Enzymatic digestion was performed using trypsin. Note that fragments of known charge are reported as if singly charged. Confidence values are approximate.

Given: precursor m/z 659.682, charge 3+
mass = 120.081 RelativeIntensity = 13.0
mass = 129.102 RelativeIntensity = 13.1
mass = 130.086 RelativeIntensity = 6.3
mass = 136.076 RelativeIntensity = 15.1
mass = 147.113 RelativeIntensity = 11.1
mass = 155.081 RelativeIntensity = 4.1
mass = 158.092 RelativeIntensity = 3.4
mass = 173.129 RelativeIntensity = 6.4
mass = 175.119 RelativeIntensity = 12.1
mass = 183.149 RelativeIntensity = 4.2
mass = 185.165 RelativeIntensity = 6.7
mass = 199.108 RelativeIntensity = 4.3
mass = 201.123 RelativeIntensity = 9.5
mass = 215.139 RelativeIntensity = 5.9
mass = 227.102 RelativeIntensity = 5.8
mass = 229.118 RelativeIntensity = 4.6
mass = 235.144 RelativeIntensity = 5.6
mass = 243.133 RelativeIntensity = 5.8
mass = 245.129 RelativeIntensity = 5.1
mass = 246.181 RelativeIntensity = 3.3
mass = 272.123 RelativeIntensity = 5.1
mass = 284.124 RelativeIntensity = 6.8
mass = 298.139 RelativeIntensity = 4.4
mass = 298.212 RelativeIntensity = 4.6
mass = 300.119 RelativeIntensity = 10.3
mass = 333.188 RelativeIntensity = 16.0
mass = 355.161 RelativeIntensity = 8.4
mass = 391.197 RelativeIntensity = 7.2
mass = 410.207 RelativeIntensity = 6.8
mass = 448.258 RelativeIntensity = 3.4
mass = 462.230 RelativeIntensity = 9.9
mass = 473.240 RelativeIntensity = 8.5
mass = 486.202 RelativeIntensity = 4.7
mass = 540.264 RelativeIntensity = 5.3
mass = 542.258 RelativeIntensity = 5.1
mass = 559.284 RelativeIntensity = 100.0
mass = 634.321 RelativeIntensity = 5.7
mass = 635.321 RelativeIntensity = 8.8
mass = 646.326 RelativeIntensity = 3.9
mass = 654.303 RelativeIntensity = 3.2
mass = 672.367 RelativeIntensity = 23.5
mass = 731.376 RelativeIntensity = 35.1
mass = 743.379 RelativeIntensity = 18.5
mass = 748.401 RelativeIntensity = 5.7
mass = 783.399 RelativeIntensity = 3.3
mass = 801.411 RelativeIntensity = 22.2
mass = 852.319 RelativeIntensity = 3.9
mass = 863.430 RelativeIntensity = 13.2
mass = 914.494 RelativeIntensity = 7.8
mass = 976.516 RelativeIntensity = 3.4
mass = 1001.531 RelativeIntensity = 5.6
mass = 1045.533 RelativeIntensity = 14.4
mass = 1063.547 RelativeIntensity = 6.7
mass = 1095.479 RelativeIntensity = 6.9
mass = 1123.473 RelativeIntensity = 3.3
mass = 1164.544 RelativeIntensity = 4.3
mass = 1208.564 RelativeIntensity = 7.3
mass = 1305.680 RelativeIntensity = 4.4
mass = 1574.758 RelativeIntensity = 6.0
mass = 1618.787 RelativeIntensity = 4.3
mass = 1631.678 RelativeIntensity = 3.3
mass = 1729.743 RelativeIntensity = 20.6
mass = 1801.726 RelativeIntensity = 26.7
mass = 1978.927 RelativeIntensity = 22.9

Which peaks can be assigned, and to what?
{"y1": 175.119, "y3": 333.188, "y4": 462.230, "y5": 559.284, "y6": 672.367, "y7": 801.411, "y8": 914.494, "y9": 1001.531, "b3": 391.197, "b5": 635.321, "b6": 748.401, "b7": 863.430, "b8": 976.516, "b9": 1063.547, "b11": 1305.680, "y1-17": 158.092, "y5-17": 542.258, "y7-18": 783.399, "b6-17": 731.376, "b9-18": 1045.533, "int. LS-28": 173.129, "int. PE-28": 199.108, "int. LS": 201.123, "int. LE-28": 215.139, "int. PE": 227.102, "int. LD": 229.118, "int. LE": 243.133, "int. PF": 245.129, "int. DPFL": 473.240, "Imm-F": 120.081}

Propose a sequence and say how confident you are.
KFDPFLDLSLELPETGR (confidence 0.99)

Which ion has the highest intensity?
The peak at m/z 559.284 belongs to y5, i.e. the last 5 residues (PETGR), charge 1+.